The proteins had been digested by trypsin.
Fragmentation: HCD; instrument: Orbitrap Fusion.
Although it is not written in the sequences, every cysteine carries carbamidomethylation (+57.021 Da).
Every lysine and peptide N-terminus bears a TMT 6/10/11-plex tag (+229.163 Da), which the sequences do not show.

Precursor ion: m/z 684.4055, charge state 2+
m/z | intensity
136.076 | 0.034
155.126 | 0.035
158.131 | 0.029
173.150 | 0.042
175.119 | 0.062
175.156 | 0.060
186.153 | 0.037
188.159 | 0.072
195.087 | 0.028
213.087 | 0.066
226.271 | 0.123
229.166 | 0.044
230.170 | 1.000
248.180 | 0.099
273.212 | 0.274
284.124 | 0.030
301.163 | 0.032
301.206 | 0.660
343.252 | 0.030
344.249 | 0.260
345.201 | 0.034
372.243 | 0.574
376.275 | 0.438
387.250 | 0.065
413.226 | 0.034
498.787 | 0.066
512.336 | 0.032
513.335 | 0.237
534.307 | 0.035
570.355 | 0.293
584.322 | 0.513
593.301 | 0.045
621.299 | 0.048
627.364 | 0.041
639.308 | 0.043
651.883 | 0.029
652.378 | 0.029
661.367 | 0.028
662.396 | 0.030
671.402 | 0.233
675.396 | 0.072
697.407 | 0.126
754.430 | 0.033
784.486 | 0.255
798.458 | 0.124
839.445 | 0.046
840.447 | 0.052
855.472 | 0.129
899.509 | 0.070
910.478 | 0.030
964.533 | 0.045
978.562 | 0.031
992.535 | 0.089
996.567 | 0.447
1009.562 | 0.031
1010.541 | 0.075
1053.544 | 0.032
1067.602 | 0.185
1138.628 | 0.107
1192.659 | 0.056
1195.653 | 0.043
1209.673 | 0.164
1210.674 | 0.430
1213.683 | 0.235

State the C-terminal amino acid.
The residue is lysine (K).

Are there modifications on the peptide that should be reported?
No reportable modification.

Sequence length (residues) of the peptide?
Residues: 9.

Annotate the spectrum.
376.275 [y1 +K]; 513.335 [y2 +H]; 570.355 [y3 +G]; 671.402 [y4 +T]; 784.486 [y5 +I]; 899.509 [y6 +D]; 996.567 [y7 +P]; 498.787 [y7^2+]; 1067.602 [y8 +A]; 534.307 [y8^2+]; 301.206 [b1 +A]; 372.243 [b2 +A]; 584.322 [b4 +PD]; 697.407 [b5 +I]; 798.458 [b6 +T]; 855.472 [b7 +G]; 992.535 [b8 +H]; 978.562 [y7-18]; 273.212 [a1]; 344.249 [a2]; 964.533 [a8]; 675.396 [parent-18^2+]; 195.087 [int. GH]; 213.087 [int. PD]; 284.124 [int. APD]; 621.299 [int. PDITGH]; 230.170 [whole tag]

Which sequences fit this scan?
1) AAPDITGHK | almost certain, 99%

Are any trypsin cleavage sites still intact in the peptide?
Zero missed sites.